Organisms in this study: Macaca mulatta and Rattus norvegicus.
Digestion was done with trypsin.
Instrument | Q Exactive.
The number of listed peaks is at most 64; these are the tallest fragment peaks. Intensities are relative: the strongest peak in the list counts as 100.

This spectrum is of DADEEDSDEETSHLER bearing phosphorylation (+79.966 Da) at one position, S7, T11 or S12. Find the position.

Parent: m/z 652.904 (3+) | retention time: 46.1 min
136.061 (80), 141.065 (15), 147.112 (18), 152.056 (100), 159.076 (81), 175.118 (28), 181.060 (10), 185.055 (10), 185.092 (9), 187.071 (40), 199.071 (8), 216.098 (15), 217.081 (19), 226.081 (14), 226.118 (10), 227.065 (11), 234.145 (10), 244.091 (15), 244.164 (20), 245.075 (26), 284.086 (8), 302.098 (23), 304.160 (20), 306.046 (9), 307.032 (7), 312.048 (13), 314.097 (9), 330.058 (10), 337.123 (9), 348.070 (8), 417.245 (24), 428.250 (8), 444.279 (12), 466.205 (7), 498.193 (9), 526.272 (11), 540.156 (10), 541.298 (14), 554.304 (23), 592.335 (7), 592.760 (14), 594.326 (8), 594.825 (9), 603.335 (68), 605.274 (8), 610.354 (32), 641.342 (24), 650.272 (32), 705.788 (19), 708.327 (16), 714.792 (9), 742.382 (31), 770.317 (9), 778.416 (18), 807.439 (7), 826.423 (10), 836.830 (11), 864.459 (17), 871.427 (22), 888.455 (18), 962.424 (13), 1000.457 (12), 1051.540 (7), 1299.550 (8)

For y6 at 742.382, y7 at 871.427 and y8 at 1000.457, S7 gives a match and placement on T11 gives none. Putting the modification on S7 matches y5 at 641.342, y6 at 742.382 and y7 at 871.427; putting it on S12 does not. Result: site S7, DADEEDS(+79.97)DEETSHLER.

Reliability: 99%
Peak annotations: a2 at 159.076 | b2 at 187.071 | y11-H3PO4^2+ at 650.272 | y6 at 742.382 | y1 at 175.118 | y5 at 641.342 | y3 at 417.245 | b3 at 302.098 | y4 at 554.304 | y7 at 871.427 | y2 at 304.160 | y10-H3PO4^2+ at 592.760 | y8 at 1000.457 | y14-H3PO4^2+ at 836.830 | y12-H3PO4^2+ at 714.792 | b3-H2O at 284.086 | y11-H3PO4 at 1299.550